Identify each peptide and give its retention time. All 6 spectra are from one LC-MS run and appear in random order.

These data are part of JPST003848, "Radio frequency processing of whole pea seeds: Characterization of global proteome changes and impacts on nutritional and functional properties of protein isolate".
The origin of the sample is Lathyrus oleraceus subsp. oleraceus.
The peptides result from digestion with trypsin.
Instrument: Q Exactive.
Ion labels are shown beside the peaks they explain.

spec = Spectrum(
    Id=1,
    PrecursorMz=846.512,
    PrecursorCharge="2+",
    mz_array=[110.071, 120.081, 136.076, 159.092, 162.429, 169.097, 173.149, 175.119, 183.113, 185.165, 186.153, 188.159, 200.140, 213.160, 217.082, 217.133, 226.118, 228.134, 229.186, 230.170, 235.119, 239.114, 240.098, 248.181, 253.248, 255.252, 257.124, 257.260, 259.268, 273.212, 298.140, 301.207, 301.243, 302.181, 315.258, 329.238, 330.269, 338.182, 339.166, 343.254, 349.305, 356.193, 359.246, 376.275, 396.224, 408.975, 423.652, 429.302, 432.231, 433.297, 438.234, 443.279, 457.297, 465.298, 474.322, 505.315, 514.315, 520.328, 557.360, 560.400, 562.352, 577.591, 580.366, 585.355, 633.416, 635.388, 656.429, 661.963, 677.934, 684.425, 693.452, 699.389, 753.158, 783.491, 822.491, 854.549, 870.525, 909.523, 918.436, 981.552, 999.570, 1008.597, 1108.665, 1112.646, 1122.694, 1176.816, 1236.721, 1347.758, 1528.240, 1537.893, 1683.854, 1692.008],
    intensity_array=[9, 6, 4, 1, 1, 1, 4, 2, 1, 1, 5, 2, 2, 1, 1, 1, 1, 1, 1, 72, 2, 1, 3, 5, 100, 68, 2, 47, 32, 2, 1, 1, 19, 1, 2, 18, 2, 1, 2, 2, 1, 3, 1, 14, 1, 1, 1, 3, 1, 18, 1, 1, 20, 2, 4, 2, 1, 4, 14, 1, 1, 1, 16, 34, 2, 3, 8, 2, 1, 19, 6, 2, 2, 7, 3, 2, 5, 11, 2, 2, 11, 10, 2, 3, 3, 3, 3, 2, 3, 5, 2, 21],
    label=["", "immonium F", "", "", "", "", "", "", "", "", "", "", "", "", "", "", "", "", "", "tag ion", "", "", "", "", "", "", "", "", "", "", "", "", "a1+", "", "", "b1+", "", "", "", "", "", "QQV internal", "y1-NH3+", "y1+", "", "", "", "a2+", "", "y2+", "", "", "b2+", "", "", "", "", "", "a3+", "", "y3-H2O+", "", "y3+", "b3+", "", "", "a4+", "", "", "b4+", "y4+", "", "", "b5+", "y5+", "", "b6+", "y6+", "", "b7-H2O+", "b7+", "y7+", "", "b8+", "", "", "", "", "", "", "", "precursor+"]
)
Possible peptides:
  [TMT6plex]-VQQVVSEIFGK[TMT6plex]	0.99
Retention time: 78.1 min

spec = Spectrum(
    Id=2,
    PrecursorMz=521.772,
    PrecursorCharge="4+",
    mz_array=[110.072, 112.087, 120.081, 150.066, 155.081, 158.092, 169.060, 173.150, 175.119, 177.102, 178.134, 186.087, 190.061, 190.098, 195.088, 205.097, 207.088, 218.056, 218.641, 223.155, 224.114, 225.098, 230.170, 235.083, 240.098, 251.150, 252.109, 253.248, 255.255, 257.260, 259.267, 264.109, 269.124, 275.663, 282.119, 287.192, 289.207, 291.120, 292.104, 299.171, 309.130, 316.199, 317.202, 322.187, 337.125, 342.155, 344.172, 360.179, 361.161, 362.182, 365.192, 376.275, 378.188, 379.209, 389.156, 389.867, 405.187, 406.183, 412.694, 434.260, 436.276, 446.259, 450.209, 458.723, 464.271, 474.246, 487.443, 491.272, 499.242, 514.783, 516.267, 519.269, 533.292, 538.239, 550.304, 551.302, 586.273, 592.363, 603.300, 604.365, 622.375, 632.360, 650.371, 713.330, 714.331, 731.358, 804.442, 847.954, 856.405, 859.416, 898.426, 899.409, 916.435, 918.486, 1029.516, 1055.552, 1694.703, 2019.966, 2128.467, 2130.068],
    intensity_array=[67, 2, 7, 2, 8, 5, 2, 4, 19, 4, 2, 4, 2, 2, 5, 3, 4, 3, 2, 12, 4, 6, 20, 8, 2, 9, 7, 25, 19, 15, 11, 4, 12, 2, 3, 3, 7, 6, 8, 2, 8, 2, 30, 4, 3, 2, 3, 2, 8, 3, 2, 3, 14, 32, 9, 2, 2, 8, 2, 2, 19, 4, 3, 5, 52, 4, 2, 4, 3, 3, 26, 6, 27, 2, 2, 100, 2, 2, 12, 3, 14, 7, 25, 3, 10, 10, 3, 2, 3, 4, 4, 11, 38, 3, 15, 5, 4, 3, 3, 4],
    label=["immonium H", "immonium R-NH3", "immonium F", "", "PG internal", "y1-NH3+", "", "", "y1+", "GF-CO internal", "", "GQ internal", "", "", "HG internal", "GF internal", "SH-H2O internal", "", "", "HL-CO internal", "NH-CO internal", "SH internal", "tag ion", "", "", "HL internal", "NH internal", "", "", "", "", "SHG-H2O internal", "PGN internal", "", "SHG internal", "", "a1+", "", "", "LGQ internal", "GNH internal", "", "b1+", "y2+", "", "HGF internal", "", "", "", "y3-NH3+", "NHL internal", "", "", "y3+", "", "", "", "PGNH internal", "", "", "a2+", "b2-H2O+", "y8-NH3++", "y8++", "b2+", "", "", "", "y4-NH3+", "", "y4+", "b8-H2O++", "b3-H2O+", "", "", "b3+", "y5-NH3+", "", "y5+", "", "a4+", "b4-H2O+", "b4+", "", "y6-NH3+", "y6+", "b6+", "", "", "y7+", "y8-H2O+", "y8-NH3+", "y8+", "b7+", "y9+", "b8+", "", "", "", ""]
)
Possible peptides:
  [TMT6plex]-SFSVPGNHLGQQSHGFR	0.99
Retention time: 37.0 min

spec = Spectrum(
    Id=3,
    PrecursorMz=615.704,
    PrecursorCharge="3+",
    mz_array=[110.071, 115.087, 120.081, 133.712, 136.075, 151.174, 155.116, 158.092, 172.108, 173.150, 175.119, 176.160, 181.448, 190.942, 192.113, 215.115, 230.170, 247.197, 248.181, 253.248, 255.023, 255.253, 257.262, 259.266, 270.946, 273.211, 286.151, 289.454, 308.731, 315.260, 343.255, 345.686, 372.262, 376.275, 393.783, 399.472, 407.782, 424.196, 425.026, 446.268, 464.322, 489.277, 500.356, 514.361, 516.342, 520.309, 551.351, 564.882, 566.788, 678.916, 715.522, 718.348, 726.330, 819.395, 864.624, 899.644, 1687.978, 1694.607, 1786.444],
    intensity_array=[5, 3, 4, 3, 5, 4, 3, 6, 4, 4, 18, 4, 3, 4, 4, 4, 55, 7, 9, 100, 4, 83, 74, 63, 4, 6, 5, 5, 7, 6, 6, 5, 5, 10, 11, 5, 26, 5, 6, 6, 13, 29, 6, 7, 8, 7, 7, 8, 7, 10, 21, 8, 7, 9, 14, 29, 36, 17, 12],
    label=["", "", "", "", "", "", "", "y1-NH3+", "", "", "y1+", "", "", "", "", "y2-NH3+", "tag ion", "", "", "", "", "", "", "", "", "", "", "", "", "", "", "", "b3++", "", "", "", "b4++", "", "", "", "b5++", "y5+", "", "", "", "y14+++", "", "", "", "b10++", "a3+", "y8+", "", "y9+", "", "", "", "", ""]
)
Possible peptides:
  [TMT6plex]-GK[TMT6plex]VALVTGGDSGIGR	0.99
Retention time: 44.3 min

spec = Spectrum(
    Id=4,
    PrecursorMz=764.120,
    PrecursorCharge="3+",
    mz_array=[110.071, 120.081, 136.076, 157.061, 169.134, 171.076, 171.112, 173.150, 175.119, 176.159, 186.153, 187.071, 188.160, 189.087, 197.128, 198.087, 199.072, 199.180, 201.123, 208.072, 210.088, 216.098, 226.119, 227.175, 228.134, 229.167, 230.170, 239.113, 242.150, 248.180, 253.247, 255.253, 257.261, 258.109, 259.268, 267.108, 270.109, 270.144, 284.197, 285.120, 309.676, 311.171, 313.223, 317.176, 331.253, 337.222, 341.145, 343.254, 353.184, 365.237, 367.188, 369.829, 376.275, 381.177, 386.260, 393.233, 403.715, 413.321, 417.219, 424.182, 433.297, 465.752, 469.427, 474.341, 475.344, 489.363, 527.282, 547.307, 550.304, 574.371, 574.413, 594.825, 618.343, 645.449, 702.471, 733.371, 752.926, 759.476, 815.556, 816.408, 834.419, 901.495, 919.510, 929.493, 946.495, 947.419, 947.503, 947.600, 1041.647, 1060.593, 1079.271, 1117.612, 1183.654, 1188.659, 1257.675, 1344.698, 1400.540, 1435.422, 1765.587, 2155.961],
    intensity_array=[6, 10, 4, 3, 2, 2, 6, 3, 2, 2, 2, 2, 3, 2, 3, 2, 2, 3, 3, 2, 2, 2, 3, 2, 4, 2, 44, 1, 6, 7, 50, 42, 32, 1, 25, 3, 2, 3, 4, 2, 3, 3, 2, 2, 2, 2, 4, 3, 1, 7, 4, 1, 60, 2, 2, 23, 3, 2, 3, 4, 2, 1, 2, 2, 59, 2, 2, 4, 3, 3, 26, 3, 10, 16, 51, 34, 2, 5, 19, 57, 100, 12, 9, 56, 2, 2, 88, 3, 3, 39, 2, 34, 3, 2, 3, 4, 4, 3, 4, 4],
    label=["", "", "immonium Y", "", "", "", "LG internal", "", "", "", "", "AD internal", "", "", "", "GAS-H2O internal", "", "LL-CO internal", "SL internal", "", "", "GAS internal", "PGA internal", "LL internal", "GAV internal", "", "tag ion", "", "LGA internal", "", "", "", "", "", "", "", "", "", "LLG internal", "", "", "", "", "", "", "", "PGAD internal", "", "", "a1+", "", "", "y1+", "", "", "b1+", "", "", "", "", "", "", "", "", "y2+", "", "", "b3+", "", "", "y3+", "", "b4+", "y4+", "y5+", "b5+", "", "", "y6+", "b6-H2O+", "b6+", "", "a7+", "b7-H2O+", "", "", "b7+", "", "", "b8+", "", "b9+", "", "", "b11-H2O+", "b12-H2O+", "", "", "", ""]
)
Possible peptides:
  [TMT6plex]-YPGADTLLGASSLLGAVVK[TMT6plex]	0.99
Retention time: 89.6 min

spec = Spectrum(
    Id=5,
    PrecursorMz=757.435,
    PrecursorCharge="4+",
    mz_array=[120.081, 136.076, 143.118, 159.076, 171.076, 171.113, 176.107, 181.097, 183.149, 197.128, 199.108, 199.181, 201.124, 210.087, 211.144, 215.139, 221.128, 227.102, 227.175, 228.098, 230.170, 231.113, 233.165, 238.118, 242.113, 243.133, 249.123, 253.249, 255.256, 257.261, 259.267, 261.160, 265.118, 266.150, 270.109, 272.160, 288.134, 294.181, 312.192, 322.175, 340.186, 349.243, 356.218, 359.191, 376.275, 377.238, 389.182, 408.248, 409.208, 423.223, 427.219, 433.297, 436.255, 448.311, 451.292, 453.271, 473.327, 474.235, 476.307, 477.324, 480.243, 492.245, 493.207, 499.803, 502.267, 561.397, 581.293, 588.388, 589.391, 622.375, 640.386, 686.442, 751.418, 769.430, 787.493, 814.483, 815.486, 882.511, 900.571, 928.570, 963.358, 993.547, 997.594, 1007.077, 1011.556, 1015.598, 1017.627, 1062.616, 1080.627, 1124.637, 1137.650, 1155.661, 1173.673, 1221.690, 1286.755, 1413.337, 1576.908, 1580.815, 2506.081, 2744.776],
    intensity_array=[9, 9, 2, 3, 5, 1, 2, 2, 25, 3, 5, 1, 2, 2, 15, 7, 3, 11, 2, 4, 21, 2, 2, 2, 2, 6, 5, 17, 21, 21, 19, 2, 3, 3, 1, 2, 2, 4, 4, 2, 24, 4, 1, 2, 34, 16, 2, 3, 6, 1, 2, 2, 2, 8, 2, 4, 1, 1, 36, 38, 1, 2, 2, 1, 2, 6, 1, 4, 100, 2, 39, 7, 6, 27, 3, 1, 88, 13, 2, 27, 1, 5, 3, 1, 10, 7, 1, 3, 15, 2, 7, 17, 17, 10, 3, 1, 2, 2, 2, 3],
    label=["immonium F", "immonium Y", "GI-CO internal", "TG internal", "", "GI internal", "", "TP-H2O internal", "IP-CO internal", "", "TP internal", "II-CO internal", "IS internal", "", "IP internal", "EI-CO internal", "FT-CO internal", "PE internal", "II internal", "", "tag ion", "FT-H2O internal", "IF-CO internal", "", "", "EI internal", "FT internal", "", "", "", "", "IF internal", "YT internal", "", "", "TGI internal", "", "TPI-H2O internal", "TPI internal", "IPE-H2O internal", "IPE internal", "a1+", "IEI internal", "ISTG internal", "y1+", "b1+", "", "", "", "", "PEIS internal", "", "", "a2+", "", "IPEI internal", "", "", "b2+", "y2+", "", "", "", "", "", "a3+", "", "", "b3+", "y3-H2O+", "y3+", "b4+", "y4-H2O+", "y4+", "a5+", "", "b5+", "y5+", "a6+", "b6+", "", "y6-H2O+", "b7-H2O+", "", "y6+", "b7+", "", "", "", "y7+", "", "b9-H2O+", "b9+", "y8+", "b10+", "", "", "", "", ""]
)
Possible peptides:
  [TMT6plex]-FVIPEISTGIIFTGTPIEIEYTK[TMT6plex]	0.99
Retention time: 101.2 min

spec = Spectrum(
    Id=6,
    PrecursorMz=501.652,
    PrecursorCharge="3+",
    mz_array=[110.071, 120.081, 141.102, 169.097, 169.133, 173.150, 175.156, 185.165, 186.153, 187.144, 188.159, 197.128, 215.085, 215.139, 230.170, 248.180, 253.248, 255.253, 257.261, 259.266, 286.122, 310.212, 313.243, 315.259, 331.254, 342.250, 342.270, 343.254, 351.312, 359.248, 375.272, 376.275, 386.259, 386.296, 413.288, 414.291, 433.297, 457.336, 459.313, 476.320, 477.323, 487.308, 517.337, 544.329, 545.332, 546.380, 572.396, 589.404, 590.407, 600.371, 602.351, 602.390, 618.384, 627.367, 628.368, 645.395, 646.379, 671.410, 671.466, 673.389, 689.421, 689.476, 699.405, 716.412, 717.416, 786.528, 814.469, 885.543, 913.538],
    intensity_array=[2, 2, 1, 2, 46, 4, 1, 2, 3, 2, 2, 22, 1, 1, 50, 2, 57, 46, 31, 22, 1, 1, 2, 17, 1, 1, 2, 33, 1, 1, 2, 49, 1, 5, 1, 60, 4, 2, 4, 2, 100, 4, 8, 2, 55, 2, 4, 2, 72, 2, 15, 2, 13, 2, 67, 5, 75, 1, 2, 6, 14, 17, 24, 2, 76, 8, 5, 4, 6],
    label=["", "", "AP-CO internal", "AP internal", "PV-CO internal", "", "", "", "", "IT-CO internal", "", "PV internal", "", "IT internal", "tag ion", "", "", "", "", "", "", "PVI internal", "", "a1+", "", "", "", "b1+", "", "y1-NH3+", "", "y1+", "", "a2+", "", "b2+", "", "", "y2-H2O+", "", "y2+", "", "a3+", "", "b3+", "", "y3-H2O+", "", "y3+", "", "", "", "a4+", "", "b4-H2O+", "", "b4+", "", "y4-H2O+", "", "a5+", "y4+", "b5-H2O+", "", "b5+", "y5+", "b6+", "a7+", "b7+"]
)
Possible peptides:
  [TMT6plex]-IAMTAPVITK[TMT6plex]	0.99
Retention time: 60.3 min